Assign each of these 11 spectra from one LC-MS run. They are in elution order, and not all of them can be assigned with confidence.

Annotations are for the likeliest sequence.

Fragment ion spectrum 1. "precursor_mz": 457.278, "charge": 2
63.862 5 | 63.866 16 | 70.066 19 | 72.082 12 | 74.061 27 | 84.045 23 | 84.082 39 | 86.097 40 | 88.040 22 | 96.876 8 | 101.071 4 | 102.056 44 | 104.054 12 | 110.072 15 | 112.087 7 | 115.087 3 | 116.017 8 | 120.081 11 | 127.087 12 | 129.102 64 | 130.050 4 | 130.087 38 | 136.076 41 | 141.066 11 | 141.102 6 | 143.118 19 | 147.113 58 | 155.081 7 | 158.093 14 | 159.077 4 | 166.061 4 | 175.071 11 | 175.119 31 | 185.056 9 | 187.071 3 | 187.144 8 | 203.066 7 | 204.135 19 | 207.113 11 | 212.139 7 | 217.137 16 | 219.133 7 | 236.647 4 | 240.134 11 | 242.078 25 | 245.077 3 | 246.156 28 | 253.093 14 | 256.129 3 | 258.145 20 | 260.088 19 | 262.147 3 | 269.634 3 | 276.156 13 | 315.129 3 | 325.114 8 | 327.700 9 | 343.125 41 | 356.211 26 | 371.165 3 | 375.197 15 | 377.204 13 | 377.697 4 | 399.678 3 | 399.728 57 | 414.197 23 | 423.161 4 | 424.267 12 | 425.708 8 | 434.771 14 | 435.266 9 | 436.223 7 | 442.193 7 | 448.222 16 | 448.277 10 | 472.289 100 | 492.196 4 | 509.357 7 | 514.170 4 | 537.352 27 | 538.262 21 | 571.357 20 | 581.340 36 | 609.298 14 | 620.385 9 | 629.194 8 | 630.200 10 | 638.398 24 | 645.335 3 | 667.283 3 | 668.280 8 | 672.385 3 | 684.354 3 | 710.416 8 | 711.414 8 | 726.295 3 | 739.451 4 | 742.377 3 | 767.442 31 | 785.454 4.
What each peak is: nothing assigned
Peptide: no reliable match

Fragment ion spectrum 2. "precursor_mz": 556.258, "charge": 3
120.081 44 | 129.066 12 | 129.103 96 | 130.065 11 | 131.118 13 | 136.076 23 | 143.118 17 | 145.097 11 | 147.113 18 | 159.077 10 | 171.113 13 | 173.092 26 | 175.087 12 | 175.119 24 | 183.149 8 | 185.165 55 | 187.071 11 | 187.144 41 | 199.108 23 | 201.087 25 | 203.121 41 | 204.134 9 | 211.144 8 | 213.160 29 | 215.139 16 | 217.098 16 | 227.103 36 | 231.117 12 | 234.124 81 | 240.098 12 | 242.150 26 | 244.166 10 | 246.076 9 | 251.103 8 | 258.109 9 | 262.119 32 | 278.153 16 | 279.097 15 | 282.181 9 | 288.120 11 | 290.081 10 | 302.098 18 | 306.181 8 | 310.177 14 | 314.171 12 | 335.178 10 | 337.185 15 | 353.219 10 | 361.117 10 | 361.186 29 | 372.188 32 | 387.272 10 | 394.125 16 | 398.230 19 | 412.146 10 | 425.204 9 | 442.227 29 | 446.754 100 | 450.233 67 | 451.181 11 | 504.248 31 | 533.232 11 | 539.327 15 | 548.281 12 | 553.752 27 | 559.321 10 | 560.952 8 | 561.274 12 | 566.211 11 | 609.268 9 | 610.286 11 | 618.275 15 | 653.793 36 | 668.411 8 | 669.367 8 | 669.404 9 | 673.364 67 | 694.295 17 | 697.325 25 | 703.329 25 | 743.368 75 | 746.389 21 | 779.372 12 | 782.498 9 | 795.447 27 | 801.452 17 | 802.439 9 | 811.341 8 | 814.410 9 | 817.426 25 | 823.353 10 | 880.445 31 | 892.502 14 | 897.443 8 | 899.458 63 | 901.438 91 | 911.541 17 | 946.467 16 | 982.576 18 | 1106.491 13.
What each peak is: imm(F) = 120.081 | y1-18 = 129.103 | y1 = 147.113 | a2 = 234.124 | internal EAG-18 = 240.098 | internal EAG = 258.109 | b2 = 262.119 | y2 = 278.153 | internal AEC(+57.02) = 361.117 | b3 = 361.186 | y4 = 504.248 | y9(2+) = 553.752 | b5 = 561.274 | y10-18(2+) = 609.268 | y10(2+) = 618.275 | y11(2+) = 653.793 | y12(2+) = 703.329 | y6 = 746.389 | y7 = 817.426 | y8 = 946.467 | y9 = 1106.491
Peptide: NFVAEC(+57.02)EAGK(+57.02)PEMK (confidence 0.70)

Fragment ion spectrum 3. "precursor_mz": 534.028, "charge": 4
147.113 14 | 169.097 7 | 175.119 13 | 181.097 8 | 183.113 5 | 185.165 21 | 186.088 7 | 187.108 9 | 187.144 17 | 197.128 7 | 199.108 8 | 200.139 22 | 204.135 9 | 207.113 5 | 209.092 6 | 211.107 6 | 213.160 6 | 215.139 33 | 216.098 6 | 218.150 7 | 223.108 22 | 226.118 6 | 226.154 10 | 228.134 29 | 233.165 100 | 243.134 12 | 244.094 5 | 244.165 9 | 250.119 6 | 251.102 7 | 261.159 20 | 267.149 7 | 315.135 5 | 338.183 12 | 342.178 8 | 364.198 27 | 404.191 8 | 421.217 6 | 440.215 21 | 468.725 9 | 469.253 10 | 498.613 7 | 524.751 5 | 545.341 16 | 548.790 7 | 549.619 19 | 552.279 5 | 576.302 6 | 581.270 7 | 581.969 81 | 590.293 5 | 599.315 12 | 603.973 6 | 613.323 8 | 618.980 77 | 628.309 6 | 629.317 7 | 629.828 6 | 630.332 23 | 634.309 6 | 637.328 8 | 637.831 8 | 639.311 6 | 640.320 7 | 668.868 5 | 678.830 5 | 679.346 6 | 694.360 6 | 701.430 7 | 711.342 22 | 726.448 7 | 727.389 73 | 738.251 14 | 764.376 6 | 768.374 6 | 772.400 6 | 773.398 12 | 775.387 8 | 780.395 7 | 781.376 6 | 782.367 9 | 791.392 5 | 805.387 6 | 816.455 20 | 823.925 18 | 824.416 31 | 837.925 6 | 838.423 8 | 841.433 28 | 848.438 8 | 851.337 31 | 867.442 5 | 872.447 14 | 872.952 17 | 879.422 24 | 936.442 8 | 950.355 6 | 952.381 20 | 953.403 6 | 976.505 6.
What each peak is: y1 = 147.113 | y2-18 = 200.139 | y4-17(2+) = 211.107 | y2 = 218.150 | a2 = 233.165 | b2 = 261.159 | y9(2+) = 440.215 | y15(3+) = 549.619 | y16(3+) = 581.969 | y11(2+) = 590.293 | b17(3+) = 639.311 | y14(2+) = 775.387 | y8 = 782.367 | y15(2+) = 823.925 | b15(2+) = 848.438 | y16(2+) = 872.447 | y16(2+)+i = 872.952 | y9 = 879.422
Peptide: FIEPPKLEDK(+57.02)PAESGGYAK (confidence 0.40) or FIEPPK(+57.02)LEDKPAESGGYAK (confidence 0.15) or FIEPPKLED(+57.02)KPAESGGYAK (confidence 0.10)
The peaks do not settle the modification site.

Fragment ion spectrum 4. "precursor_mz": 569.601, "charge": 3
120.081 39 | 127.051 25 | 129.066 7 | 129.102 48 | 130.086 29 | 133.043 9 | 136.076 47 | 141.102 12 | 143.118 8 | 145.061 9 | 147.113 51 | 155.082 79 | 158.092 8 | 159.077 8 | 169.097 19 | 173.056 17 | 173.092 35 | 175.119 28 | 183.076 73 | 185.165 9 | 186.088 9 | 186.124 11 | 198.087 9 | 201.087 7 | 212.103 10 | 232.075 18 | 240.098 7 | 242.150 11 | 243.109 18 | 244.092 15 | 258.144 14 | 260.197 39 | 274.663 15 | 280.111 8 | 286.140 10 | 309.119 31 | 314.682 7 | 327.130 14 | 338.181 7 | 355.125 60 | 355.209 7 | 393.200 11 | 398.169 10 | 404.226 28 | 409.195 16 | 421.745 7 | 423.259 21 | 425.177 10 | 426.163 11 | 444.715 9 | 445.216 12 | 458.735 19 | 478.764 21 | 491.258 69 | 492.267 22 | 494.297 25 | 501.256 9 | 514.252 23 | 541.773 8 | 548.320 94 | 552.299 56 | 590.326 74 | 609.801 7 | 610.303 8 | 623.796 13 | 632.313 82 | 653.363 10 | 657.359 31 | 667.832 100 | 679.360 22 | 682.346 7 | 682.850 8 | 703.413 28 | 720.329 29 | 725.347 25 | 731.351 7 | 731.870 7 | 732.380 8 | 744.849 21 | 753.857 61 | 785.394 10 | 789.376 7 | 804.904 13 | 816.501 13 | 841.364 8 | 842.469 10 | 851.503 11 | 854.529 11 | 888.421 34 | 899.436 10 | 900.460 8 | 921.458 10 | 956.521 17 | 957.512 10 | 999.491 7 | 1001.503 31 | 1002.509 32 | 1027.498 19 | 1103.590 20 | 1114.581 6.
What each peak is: imm(F) = 120.081 | internal AG = 129.066 | y1-18 = 129.102 | y1-17 = 130.086 | imm(C(cam)) = 133.043 | imm(Y) = 136.076 | internal GD-28 = 145.061 | y1 = 147.113 | internal GD = 173.056 | a2 = 173.092 | b2-18 = 183.076 | b2 = 201.087 | internal AC(+57.02) = 232.075 | b3-18 = 240.098 | internal AGD = 244.092 | y2 = 260.197 | b4-18 = 355.125 | internal YAY = 398.169 | y6(2+) = 421.745 | y3 = 423.259 | b5-18 = 426.163 | y7(2+) = 478.764 | y4 = 494.297 | y8(2+) = 552.299 | internal FNK(+57.02)Y = 610.303 | y9-17(2+) = 623.796 | y9(2+) = 632.313 | y5 = 657.359 | y10(2+) = 667.832 | y11(2+) = 725.347 | y12-18(2+) = 744.849 | y12(2+) = 753.857 | y13(2+) = 789.376 | y7 = 956.521 | y8 = 1103.590
Peptide: EAGDAC(+57.02)FNK(+57.02)YAYLK (confidence 0.90)
Calculated mass: 1705.7770 Da
Cleavages seen: 13 of 13

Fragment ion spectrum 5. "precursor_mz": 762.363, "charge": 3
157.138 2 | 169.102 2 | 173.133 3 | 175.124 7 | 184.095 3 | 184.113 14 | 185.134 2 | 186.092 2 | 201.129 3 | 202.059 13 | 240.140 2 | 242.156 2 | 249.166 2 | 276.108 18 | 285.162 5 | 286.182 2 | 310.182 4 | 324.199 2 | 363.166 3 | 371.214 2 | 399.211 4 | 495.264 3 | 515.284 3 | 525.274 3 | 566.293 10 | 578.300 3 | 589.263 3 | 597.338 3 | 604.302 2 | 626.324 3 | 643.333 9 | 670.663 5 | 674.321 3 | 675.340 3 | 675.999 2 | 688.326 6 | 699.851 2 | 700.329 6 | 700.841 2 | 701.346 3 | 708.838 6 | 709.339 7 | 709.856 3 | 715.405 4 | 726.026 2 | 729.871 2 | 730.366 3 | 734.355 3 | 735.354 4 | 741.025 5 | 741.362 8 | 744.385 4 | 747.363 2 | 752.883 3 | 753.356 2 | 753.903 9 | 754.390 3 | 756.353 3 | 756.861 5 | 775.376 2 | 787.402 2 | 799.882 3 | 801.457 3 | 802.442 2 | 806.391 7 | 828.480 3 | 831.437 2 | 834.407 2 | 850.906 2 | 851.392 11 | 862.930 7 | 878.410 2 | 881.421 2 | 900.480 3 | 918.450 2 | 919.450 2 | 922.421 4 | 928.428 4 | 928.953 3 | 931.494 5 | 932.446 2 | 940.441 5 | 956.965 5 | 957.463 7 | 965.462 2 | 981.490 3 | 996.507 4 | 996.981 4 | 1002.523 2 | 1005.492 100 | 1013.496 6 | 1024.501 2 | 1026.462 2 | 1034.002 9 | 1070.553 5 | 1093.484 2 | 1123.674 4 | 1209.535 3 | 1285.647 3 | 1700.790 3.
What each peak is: y5 = 525.274 | b10-18(2+) = 578.300 | y6 = 626.324 | y19(3+) = 670.663 | y13-18(2+) = 674.321 | b13-17(2+) = 700.329 | b13(2+) = 708.838 | b13(2+)+i = 709.339 | precursor-64(3+) = 741.025 | precursor-64(3+)+i = 741.362 | precursor-18(3+) = 756.353 | y14(2+) = 756.861 | y15(2+) = 806.391 | y8-18 = 851.392 | y16(2+) = 862.930 | y17-18(2+) = 919.450 | y9-18 = 922.421 | y9 = 940.441 | y18(2+) = 956.965 | y18(2+)+i = 957.463 | y19-17(2+) = 996.981 | y19(2+) = 1005.492 | y12 = 1209.535
Peptide: (+57.02)-AM(+15.99)PGMLVFRPGDANETSGAYK (confidence 0.75)

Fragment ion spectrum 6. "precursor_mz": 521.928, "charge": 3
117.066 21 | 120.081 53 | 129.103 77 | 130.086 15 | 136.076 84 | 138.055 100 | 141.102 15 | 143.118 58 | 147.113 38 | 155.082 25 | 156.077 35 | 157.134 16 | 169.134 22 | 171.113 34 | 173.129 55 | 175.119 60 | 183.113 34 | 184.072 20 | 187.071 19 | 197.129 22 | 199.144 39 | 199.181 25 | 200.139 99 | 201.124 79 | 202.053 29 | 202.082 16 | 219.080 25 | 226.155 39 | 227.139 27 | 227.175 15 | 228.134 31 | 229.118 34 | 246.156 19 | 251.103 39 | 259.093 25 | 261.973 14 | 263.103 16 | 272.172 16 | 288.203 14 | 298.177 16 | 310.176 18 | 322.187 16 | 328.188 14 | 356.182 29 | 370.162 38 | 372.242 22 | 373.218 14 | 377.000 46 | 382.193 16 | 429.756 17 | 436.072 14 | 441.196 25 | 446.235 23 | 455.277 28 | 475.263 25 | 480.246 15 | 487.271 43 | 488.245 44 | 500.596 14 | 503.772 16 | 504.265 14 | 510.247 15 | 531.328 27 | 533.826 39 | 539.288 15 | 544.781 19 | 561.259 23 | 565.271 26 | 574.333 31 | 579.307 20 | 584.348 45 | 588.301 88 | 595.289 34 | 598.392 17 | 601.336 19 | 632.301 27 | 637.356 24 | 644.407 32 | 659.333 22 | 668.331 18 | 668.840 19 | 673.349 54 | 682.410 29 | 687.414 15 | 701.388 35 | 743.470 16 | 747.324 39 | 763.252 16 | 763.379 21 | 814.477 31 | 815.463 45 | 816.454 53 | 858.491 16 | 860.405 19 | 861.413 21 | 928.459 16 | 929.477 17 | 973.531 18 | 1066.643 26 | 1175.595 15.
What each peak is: b2-64 = 155.082 | y1 = 175.119 | y3-17(2+) = 200.139 | b2 = 219.080 | y2 = 288.203 | y6(2+) = 372.242 | y7(2+) = 429.756 | y8(2+) = 487.271 | precursor-64(3+) = 500.596 | y4 = 531.328 | y9(2+) = 544.781 | y10(2+) = 588.301 | y5 = 644.407 | y12(2+) = 673.349 | y6 = 743.470 | y7 = 858.491 | y8 = 973.531 | y10 = 1175.595
Peptide: AM(+15.99)GLSDN(+0.98)DVLDKLR (confidence 0.99)
Calculated mass: 1562.7610 Da
Cleavages seen: 10 of 13

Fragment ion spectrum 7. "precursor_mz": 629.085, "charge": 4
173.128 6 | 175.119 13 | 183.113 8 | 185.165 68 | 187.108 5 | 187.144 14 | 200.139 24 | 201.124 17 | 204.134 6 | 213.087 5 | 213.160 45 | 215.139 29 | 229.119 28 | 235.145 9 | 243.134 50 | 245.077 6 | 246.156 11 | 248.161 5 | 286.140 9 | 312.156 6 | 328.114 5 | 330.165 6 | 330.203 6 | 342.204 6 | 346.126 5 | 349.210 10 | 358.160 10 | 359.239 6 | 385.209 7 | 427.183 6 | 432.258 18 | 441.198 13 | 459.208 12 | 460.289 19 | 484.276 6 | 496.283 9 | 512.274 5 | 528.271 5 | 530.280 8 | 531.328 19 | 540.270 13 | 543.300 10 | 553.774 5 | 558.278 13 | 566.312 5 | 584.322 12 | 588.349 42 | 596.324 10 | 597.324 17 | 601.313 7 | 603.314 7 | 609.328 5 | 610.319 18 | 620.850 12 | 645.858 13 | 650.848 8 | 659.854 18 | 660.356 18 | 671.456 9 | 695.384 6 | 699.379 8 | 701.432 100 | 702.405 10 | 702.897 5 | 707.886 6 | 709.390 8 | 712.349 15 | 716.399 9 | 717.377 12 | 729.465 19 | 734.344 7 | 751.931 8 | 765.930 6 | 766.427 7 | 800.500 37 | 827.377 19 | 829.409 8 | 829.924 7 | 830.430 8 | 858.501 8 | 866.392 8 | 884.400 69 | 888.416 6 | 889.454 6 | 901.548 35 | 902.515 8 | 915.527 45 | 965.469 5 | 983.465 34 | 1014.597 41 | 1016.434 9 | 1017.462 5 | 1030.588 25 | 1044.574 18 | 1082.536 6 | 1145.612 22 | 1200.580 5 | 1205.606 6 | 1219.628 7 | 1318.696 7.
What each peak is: a2 = 185.165 | b2 = 213.160 | y2 = 248.161 | internal DTL-18 = 312.156 | internal DTL = 330.165 | y3 = 349.210 | y4 = 496.283 | b9-17(2+) = 543.300 | y5 = 597.324 | b10(2+) = 609.328 | b11-18(2+) = 650.848 | b11(2+) = 659.854 | b11(2+)+i = 660.356 | b12-17(2+) = 707.886 | y6 = 712.349 | b12(2+) = 716.399 | b13(2+) = 765.930 | b13(2+)+i = 766.427 | y7 = 827.377 | y8-18 = 866.392 | y8 = 884.400 | y9 = 983.465 | y10 = 1082.536 | b11 = 1318.696
Peptide: LVLSDFNKK(+57.02)DTLVVGDDTFTTK (confidence 0.20) or LVLSDFNK(+57.02)KDTLVVGDDTFTTK (confidence 0.20) or LVLSD(+57.02)FNKKDTLVVGDDTFTTK (confidence 0.20) or LVLSDFNKKD(+57.02)TLVVGDDTFTTK (confidence 0.05)
The peaks do not settle the modification site.

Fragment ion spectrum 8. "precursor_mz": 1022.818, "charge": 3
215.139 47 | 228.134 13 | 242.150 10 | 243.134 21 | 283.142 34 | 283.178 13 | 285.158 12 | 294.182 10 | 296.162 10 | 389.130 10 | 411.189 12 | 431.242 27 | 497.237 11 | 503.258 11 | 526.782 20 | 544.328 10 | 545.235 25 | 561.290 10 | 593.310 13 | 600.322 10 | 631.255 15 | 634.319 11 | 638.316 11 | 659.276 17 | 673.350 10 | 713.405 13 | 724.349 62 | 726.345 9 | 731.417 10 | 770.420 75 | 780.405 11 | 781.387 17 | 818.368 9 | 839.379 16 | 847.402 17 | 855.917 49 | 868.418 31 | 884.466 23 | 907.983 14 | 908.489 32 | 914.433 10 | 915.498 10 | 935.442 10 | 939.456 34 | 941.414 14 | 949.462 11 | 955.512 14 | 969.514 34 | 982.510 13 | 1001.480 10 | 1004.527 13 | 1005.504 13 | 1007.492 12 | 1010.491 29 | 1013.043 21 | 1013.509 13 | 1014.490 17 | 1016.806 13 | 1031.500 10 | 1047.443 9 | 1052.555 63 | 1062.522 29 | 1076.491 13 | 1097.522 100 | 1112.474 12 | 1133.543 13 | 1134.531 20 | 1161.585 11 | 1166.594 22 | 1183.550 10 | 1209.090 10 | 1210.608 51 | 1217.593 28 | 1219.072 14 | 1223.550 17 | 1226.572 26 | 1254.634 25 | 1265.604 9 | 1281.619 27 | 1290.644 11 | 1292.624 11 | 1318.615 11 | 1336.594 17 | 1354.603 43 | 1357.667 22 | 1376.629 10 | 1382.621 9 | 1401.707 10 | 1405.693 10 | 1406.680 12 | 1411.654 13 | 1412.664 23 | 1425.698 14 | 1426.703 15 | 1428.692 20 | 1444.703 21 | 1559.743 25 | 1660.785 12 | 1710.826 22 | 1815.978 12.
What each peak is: a2 = 215.139 | b2 = 243.134 | internal PGQ = 283.142 | internal PGK = 283.178 | y2 = 294.182 | b3-18 = 296.162 | internal ADSD = 389.130 | b4-18 = 411.189 | y3 = 431.242 | y9(2+) = 526.782 | y4 = 544.328 | internal PGQFD = 545.235 | internal PGKYF = 593.310 | b6 = 631.255 | internal PGQFDN = 659.276 | internal PGKYFM = 724.349 | y6 = 770.420 | y15-17(2+) = 847.402 | y15(2+) = 855.917 | y7 = 884.466 | b17-17(2+) = 941.414 | y8 = 955.512 | y9 = 1052.555 | b10 = 1076.491 | y10 = 1166.594 | y21-17(2+) = 1209.090 | y21(2+) = 1217.593 | b11 = 1223.550 | y11 = 1281.619 | y23(2+) = 1318.615 | b12-18 = 1336.594 | b12 = 1354.603 | y25(2+) = 1411.654 | y12 = 1428.692 | y15 = 1710.826
Peptide: EIADSDPGKYFMPGQFDNPANPEIHFK with an M+2 precursor (confidence 0.99)
Calculated mass: 3063.4073 Da
Cleavages seen: 16 of 26

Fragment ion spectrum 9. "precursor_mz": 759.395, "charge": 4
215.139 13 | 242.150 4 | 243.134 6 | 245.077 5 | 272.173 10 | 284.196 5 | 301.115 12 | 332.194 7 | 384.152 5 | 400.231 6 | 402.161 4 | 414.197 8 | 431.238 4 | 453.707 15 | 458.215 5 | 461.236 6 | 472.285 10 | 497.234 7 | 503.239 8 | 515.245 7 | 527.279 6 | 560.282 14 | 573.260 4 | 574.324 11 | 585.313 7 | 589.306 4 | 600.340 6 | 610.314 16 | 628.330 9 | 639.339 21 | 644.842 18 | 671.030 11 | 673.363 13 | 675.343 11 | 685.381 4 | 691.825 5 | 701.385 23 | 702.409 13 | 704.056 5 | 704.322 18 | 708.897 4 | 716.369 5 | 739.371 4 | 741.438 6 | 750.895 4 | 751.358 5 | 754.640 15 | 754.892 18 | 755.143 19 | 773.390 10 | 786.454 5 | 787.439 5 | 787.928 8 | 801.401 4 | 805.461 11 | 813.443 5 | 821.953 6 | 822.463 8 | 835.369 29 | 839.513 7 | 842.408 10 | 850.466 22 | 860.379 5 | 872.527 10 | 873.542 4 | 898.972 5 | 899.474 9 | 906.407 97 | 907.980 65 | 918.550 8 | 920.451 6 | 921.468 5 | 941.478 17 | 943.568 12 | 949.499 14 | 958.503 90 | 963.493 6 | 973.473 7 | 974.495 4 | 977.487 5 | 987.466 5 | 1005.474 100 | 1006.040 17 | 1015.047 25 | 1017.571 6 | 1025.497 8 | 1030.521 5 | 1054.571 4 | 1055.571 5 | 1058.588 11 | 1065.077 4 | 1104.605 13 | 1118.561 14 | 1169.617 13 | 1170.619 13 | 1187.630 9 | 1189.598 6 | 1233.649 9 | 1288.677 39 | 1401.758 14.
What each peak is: internal LT = 215.139 | internal QL = 242.150 | internal LE = 243.134 | internal ED = 245.077 | internal AVL = 284.196 | internal N(+0.98)GQ = 301.115 | y3 = 332.194 | internal TN(+0.98)GQ = 402.161 | internal N(+0.98)GQL = 414.197 | b8(2+) = 453.707 | y4 = 461.236 | y9(2+) = 472.285 | b9(2+) = 503.239 | y5 = 574.324 | y11-18(2+) = 585.313 | b5 = 589.306 | b11(2+) = 610.314 | y18(3+) = 639.339 | y12(2+) = 644.842 | y6-17 = 685.381 | y13(2+) = 701.385 | y6 = 702.409 | b6 = 704.322 | b14-18(2+) = 751.358 | precursor-18(4+) = 754.640 | precursor-17(4+) = 754.892 | precursor-17(4+)+i = 755.143 | y15-17(2+) = 813.443 | y15(2+) = 821.953 | b7 = 835.369 | b8-64 = 842.408 | y16(2+) = 850.466 | y8 = 872.527 | y17-18(2+) = 898.972 | y17-17(2+) = 899.474 | b8 = 906.407 | y17(2+) = 907.980 | b9-64 = 941.478 | y9 = 943.568 | y18-18(2+) = 949.499 | y18(2+) = 958.503 | a9 = 977.487 | b9-18 = 987.466 | b9 = 1005.474 | y19-18(2+) = 1006.040 | y19(2+) = 1015.047 | y20-18(2+) = 1055.571 | y10 = 1058.588 | b10 = 1118.561 | y11-18 = 1169.617 | y11-18+i = 1170.619 | y11 = 1187.630 | y12 = 1288.677 | y13 = 1401.758
Peptide: KAM(+15.99)LEDMAVLTN(+0.98)GQLITEDAGLKLENAK with an M+1 precursor (confidence 0.90)
Calculated mass: 3032.5410 Da
Cleavages seen: 19 of 27

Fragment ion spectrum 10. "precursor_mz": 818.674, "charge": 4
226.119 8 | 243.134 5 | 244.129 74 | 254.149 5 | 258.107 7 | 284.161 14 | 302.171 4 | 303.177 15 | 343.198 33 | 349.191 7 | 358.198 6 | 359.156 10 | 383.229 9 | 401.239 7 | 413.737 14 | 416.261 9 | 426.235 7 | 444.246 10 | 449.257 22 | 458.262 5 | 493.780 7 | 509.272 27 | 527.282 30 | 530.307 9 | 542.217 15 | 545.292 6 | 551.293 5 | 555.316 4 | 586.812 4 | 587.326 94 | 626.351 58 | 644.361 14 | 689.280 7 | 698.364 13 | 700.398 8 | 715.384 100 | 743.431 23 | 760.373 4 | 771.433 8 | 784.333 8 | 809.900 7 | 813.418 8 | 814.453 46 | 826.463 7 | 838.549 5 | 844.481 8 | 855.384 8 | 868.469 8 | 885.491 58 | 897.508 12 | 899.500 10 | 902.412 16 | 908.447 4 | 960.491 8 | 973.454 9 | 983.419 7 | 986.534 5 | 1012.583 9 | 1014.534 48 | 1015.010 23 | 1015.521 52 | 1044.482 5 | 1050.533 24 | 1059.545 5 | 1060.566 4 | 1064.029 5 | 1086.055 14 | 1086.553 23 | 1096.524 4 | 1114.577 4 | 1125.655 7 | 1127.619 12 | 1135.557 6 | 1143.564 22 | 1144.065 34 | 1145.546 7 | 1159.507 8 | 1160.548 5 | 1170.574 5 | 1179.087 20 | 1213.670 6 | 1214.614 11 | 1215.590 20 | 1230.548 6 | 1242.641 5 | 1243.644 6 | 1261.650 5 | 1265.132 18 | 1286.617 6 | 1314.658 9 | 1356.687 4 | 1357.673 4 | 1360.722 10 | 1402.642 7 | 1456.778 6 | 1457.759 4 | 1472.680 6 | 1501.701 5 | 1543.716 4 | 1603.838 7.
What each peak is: b2-18 = 226.119 | internal LE = 243.134 | b2 = 244.129 | internal AAD = 258.107 | internal VTT-18 = 284.161 | internal VTT = 302.171 | y2 = 303.177 | b3 = 343.198 | y6(2+) = 358.198 | internal TAAD = 359.156 | internal VVTT = 401.239 | y3 = 416.261 | b4-18 = 426.235 | b4 = 444.246 | b5-18 = 527.282 | y4 = 530.307 | internal PSQND = 542.217 | b5 = 545.292 | y5 = 587.326 | b6-18 = 626.351 | b6 = 644.361 | y6-17 = 698.364 | y6 = 715.384 | b7 = 743.431 | y7 = 814.453 | b8-18 = 826.463 | b8 = 844.481 | y8-17 = 868.469 | y8 = 885.491 | b9-18 = 897.508 | y16(2+) = 908.447 | y9 = 1014.534 | y18(2+) = 1015.010 | b20(2+) = 1015.521 | y19(2+) = 1050.533 | b21-18(2+) = 1064.029 | y20(2+) = 1086.055 | y20(2+)+i = 1086.553 | y10 = 1127.619 | y21(2+) = 1143.564 | y21(2+)+i = 1144.065 | y22-17(2+) = 1170.574 | y22(2+) = 1179.087 | y23(2+) = 1214.614 | y11 = 1242.641 | b13 = 1243.644 | y24(2+) = 1265.132 | y25(2+) = 1314.658 | y12 = 1356.687 | b15 = 1456.778 | b16 = 1603.838
Peptide: (+57.02)-SVVTTVVTAADAAGRFPSQNDLEAVQGNIQR (confidence 0.45)

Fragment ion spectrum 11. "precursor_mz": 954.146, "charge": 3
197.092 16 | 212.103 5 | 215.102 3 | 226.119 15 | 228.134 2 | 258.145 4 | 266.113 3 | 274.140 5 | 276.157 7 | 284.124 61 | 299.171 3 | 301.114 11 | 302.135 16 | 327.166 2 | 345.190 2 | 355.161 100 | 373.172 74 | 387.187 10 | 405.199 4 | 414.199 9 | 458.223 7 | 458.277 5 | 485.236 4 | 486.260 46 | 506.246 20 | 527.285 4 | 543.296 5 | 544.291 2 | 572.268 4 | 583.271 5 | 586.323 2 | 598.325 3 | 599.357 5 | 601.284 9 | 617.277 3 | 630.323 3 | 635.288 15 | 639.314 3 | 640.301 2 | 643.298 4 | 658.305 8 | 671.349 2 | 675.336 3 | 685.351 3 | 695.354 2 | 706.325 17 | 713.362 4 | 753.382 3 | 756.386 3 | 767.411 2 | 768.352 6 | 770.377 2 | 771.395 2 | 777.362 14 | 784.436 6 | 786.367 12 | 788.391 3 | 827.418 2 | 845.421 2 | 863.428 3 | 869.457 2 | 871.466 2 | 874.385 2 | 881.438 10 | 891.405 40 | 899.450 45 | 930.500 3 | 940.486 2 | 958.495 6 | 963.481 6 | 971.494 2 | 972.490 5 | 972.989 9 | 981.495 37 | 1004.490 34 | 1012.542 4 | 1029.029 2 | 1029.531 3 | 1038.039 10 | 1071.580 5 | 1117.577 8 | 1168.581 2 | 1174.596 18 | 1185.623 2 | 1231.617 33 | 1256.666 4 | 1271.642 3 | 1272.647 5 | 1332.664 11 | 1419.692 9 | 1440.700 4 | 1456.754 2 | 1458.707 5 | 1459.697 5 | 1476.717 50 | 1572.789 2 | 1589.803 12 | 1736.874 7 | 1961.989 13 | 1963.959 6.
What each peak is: internal PQ = 226.119 | internal LN = 228.134 | y2-18 = 258.145 | y2 = 276.157 | internal AET-18 = 284.124 | internal ALN = 299.171 | internal AET = 302.135 | internal AAET = 373.172 | y3-18 = 387.187 | y3 = 405.199 | y4 = 506.246 | internal PQFIG = 543.296 | y5-18 = 617.277 | internal PQFIGS = 630.323 | y5 = 635.288 | b7-18 = 640.301 | y6 = 706.325 | y7 = 777.362 | b8 = 786.367 | a9 = 871.466 | y8-17 = 874.385 | b9-18 = 881.438 | y8 = 891.405 | b9 = 899.450 | y19-18(2+) = 972.490 | y19-17(2+) = 972.989 | y19(2+) = 981.495 | y9 = 1004.490 | y20-18(2+) = 1029.029 | y20-17(2+) = 1029.531 | y20(2+) = 1038.039 | y10 = 1117.577 | y11 = 1174.596 | y12 = 1231.617 | b12 = 1271.642 | y13 = 1332.664 | y14 = 1419.692 | y15-18 = 1458.707 | y15-17 = 1459.697 | y15 = 1476.717 | y16-17 = 1572.789 | y16 = 1589.803 | y17 = 1736.874 | y19 = 1961.989
Peptide: (+43.01)-TASALNGQLPQFIGSTGGLLNAAETEEK (confidence 0.40)

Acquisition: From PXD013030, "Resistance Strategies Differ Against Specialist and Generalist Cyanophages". Proteins were cut into peptides with trypsin. The spectra come from Q Exactive, and fragmentation was by HCD.